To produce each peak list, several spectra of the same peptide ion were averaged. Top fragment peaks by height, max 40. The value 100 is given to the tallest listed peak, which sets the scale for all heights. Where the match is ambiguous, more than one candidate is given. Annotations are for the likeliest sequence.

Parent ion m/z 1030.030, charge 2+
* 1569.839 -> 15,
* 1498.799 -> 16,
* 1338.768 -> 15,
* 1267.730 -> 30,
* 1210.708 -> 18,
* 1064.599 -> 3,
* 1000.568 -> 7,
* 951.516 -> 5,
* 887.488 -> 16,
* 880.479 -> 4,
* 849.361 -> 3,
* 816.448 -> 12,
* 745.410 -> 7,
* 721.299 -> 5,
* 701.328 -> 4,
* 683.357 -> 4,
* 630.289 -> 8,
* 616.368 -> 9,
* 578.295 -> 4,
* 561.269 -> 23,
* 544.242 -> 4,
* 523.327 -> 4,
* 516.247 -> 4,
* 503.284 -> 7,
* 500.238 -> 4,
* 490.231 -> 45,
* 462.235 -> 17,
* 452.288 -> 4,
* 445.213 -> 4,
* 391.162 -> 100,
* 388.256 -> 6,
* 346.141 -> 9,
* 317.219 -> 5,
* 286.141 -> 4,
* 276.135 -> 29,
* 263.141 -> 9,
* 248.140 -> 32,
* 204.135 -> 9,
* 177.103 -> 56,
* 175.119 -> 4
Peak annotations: 204.135: y2 +GK, 317.219: y3 +L, 388.256: y4 +A, 503.284: y5 +D, 616.368: y6 +L, 745.410: y7 +E, 816.448: y8 +A, 887.488: y9 +A, 1000.568: y10 +L, 1210.708: y12 +PL, 1267.730: y13 +G, 1338.768: y14 +A, 1498.799: y15 +C(+57.02), 1569.839: y16 +A, 276.135: b2 +(+57.02)-FA, 391.162: b3 +D, 490.231: b4 +V, 561.269: b5 +A, 721.299: b6 +C(+57.02), 849.361: b8 +AG, 177.103: a1, 248.140: a2, 462.235: a4, 286.141: internal-ADV
Possible peptides:
- (+57.02)-FADVAC(+57.02)AGPLLAAELDALGK, near certain, 99%
Mods: carbamidomethylation on the N-terminus and carbamidomethylation on C6 | Theoretical neutral mass: 2058.0456 Da | Explained intensity: 86% | Taxon: Escherichia coli

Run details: The sample was taken from Escherichia coli. Precursors were fragmented using HCD.